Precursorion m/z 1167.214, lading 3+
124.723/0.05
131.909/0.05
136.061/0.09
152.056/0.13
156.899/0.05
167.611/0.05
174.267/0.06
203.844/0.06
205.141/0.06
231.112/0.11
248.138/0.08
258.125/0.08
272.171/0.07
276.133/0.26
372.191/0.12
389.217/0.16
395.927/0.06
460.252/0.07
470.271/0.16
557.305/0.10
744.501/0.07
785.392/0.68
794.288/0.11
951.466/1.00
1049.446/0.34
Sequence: QFIAAQNLGPASGHGTPASSPSSSSLPS(+79.97)PMSPTPR (confidence 60%) / another sequence or form (confidence 40%)
Labelled peaks: 951.466 is y9-H3PO4, 785.392 is y7, 1049.446 is y9, 276.133 is b2, 470.271 is y4, 389.217 is b3, 372.191 is b3-NH3, 557.305 is y5, 248.138 is a2, 258.125 is b2-H2O, 272.171 is y2, 460.252 is b4

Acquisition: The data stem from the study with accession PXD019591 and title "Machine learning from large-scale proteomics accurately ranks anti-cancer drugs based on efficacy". Sample source (organism): Homo sapiens. Sample details: material: cancer cell line. The peptides come from proteins digested with trypsin. The peptides were measured on Q Exactive Plus.